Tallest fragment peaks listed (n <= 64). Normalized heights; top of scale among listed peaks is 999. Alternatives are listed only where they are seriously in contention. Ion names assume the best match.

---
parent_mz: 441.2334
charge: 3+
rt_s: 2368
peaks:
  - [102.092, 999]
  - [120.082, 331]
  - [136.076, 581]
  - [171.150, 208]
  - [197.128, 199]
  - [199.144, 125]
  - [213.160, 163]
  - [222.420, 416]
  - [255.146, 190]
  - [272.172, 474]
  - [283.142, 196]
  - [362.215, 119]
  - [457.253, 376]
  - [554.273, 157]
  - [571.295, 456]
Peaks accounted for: 272.17 y2 | 457.25 y4 | 571.30 y5 | 199.14 b2 | 255.15 y2-NH3 | 554.27 y5-NH3 | 171.15 a2 | 283.14 int GQP | 120.08 immonium F | 136.08 immonium Y
Peptide call: VVYFELNGQPR
Est. probability: 90%
Lower-ranked matches: none
PTMs: none
Elemental formula: C61H92N16O17
Precursor mass error: -3.2 ppm
Share of listed intensity explained: 62%
Backbone bonds with an ion: 4 of 10
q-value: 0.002
From protein: Pyruvate carboxylase (pyc, Q9KWU4)
Location: 1043-1053
Protein's organism: Bacillus subtilis
Residues whose order the peaks leave open: Y3-L6, G8-Q9, P10-R11

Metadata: The material is from Bacillus subtilis subsp. subtilis str. 168. The proteins underwent trypsin digestion. The experiment used HCD for fragmentation.